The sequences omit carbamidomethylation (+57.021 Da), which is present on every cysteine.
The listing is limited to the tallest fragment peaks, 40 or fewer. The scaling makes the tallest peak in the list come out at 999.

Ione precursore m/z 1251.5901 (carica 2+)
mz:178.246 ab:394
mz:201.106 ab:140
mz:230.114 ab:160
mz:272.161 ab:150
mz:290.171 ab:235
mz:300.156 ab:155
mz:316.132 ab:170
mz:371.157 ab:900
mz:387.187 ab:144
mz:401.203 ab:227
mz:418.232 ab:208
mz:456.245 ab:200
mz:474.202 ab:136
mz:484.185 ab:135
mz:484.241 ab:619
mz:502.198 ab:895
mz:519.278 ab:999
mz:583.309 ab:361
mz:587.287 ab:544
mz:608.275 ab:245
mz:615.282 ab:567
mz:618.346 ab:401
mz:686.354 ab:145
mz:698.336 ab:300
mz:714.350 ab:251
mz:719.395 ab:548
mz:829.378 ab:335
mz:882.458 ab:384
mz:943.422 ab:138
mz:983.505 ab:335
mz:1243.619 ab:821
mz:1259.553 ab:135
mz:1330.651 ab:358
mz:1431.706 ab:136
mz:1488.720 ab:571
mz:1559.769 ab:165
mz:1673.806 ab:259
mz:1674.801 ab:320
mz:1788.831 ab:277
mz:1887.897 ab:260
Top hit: unidentified
Measured neutral mass: 2501.166 Da

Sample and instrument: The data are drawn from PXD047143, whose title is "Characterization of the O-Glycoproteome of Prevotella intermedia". Origin (species): Prevotella intermedia ATCC 25611 = DSM 20706. The digest was prepared with trypsin. Which instrument? Orbitrap Fusion Lumos.